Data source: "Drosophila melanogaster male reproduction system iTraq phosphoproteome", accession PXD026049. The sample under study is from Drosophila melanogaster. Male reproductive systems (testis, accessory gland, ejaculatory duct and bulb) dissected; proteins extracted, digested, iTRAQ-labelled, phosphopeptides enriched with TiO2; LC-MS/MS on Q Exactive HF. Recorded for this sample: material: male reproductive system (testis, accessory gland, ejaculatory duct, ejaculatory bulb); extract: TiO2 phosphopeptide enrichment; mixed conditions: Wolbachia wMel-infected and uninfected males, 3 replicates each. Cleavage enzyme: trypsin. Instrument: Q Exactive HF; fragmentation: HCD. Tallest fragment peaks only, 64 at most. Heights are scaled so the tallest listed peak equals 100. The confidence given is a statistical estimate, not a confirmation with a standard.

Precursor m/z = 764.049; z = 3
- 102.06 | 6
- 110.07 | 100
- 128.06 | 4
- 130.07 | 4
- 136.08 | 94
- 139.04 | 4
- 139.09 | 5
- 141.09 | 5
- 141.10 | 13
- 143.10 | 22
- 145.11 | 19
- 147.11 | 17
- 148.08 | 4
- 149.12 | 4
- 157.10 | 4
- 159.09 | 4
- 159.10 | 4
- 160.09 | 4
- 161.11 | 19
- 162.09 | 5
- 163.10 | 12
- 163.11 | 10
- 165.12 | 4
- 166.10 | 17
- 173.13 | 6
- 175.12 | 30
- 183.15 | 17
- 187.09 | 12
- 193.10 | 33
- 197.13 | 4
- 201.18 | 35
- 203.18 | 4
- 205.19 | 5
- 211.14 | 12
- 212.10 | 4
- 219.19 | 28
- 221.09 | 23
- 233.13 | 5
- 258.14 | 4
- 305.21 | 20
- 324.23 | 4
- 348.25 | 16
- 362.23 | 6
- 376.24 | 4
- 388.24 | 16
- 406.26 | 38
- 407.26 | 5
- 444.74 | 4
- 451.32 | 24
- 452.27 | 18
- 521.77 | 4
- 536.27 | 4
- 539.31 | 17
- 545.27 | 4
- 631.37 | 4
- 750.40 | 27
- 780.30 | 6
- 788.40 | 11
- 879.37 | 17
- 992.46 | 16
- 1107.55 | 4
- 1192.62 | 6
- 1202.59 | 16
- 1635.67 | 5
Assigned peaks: 175.12 y1; 780.30 y6; 879.37 y7; 992.46 y8; 1202.59 y10; 452.27 b1; 539.31 b2; 750.40 b4; 324.23 int(PII); 110.07 Imm-H; 159.09 Imm-W; 305.21 cleaved tag
Best match: [iTRAQ8plex]-FSPNHSNPIIVSC[Carbamidomethyl]GWDR, high, 99%
Calculated mass: 2289.1267 Da
Intensity explained: 31%
Backbone bonds with an ion: 8 of 16
Protein's organism: Drosophila melanogaster
Measured neutral mass: 2289.125 Da
Residues whose order the peaks leave open: P3-N4, H5-N7, P8-I9, S12-D16